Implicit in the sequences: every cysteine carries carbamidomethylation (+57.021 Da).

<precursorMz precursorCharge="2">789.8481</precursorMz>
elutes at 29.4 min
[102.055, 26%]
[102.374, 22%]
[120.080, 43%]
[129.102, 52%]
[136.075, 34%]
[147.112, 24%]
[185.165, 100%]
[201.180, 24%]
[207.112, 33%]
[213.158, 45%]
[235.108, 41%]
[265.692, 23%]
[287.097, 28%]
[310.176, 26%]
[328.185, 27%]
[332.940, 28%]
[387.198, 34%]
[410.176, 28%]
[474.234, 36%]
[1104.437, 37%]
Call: VLDFGCSYYSPDR
ID confidence: fairly high, 90%
Modified residues: only the fixed ones | Precursor error: -0.3 ppm | Bonds covered: 5 of 12 | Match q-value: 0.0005 | Protein match: Serine/threonine protein kinase (H312_00807, A0A059F3T2) | Organism: Anncaliia algerae | Neutral mass: 1577.682 Da
Peak labels: y(3) = 387.198, y(4) = 474.234, y(9) = 1104.437, b(2) = 213.158, b(3) = 328.185, b(3)-H2O = 310.176, a(2) = 185.165, Imm-F = 120.080, Imm-Y = 136.075

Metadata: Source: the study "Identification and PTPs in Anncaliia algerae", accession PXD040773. The sample comes from Anncaliia algerae. The sample: material: purified polar tubes from germinated spores; extract: sequential extract: 2.5% SDS, then 2.5% SDS with 100 mM DTT. Digestion of the proteins employed trypsin. For these measurements the instrument was Q Exactive HF and fragmentation was done by HCD.